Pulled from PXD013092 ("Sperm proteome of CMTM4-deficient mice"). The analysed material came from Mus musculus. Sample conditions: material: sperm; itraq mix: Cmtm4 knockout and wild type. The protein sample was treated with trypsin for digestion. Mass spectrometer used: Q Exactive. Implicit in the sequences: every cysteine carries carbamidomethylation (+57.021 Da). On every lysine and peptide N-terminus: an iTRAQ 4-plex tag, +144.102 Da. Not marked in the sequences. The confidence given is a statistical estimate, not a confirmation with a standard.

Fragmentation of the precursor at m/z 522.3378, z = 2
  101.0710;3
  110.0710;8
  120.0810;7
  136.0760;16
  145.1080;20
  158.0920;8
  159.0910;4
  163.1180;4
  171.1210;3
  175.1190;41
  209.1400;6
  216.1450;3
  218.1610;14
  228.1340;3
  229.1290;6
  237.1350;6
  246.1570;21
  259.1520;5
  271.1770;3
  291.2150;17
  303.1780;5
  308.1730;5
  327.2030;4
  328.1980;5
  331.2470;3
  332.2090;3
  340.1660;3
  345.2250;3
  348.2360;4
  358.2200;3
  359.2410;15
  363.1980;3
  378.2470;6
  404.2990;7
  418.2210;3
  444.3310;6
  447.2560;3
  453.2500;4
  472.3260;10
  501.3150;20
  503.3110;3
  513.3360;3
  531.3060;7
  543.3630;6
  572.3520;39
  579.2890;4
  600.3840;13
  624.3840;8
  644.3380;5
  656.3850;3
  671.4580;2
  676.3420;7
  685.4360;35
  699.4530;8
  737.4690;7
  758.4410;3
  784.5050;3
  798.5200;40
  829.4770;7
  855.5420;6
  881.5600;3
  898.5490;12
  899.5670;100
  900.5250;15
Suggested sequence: TLLAGVVAR 99%
Mods: only the fixed ones | Molecular formula: C44[13C]3H86N13[15N]O12 | Calculated mass: 1042.6621 Da | Precursor mass error: -1.0 ppm | Matched intensity: 50% | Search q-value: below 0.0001 | Species: Mus musculus | Stretches of unproven order: none
Fragment matches: 175.1190: y1; 798.5200: b7; 572.3520: y6; 685.4360: y7; 246.1570: b1; 501.3150: y5; 145.1080: tag ion; 359.2410: b2; 218.1610: a1; 600.3840: b5; 472.3260: b3; 699.4530: b6; 158.0920: y1-NH3; 444.3310: a3; 229.1290: y2-NH3; 543.3630: b4; 328.1980: y3-NH3; 327.2030: internal AGVV; 228.1340: internal AGV; 513.3360: prec-H2O(2+); 345.2250: y3; 331.2470: a2; 671.4580: a6